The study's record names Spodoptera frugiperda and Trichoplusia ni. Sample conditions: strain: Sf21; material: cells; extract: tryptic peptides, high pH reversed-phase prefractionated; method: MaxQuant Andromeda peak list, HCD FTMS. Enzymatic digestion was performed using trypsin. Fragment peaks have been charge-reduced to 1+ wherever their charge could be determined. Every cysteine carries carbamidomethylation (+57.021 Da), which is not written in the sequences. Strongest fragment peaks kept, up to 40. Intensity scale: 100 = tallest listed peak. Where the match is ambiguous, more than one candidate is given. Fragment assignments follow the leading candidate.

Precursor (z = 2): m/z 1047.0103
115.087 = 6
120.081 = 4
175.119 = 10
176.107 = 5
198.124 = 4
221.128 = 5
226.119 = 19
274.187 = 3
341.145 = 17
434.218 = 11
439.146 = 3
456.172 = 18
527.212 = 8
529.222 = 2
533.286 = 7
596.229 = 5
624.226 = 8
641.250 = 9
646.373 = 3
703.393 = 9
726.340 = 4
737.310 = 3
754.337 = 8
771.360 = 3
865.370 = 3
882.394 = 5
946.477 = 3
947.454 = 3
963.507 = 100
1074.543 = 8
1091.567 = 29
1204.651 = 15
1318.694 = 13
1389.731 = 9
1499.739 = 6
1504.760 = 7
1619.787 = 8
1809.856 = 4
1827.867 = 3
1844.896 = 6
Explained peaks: 175.119 -> y1 +R; 274.187 -> y2 +V; 434.218 -> y3 +C; 533.286 -> y4 +V; 646.373 -> y5 +L; 703.393 -> y6 +G; 963.507 -> y8 +PY; 1091.567 -> y9 +Q; 1204.651 -> y10 +L; 1318.694 -> y11 +N; 1389.731 -> y12 +A; 1504.760 -> y13 +D; 1619.787 -> y14 +D; 1844.896 -> y16 +PQ; 946.477 -> y8-NH3; 1074.543 -> y9-NH3; 1827.867 -> y16-NH3; 221.128 -> a2; 198.124 -> internal PQ-CO; 226.119 -> internal PQ; 341.145 -> internal PQD; 456.172 -> internal PQDD; 527.212 -> internal PQDDA; 641.250 -> internal PQDDAN; 120.081 -> immonium F
Best match: FTPQDDANLQPYGLVCVR (confidence 0.99)
Modified residues: only the fixed ones
Mass error: +0.6 ppm
Share of listed intensity explained: 83%
Bond coverage: 14 of 17
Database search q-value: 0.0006
Residues the ladder does not order: F1-T2, P3-Q4, P11-Y12